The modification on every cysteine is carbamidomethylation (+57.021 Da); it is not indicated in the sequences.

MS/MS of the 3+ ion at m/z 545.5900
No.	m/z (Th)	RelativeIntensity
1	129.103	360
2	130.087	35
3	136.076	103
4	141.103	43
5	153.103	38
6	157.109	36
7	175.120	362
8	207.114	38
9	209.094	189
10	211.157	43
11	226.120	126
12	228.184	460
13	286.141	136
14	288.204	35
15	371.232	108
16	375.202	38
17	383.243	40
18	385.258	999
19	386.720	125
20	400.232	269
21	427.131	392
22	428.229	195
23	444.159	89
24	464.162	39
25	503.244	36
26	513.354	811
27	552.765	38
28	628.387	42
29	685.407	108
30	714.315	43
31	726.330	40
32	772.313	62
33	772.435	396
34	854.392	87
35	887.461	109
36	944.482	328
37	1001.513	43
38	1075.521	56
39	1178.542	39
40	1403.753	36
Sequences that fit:
1. KVGDCMGDSGDKPLR: highly likely
Elemental formula: C65H111N21O24S2 | Theoretical neutral mass: 1633.7552 Da | Explained intensity: 52% | Cleavages seen: 10 of 14 | Protein match: Sodium-dependent phosphate transporter 1 (SLC20A1, Q8WUM9) | Measured neutral mass: 1633.748 Da | Order not shown by the fragments: K1-C5
Peak annotations: 157.109 y1-H2O, 175.120 y1, 288.204 y2, 385.258 y3, 386.720 y7++, 513.354 y4, 628.387 y5, 685.407 y6, 772.435 y7, 887.461 y8, 944.482 y9, 1075.521 y10

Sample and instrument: Derived from Homo sapiens. The data were collected using HCD fragmentation.